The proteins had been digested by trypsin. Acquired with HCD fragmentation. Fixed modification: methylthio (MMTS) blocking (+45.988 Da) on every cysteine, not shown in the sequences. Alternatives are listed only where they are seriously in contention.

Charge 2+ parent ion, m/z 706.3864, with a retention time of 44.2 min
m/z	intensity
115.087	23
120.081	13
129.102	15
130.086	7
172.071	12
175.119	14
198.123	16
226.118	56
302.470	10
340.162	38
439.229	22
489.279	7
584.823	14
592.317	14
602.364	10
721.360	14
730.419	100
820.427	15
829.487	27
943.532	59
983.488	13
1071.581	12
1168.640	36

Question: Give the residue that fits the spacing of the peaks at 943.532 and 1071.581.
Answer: The match is glutamine (Q): gap 128.049, residue mass 128.059.

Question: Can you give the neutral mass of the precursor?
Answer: 1410.758 Da, calculated as (m/z − 1.00728) × 2.

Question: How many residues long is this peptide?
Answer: The peptide has 14 residues.

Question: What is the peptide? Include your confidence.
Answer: SGVPQNVGALTVNR
Match probability: 99%

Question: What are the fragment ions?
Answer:
175.119 y1 +R
489.279 y4 +TVN
602.364 y5 +L
730.419 y7 +GA
829.487 y8 +V
943.532 y9 +N
1071.581 y10 +Q
1168.640 y11 +P
584.823 y11++
226.118 b3-H2O
721.360 b8-H2O
340.162 PQN internal
439.229 VPQN internal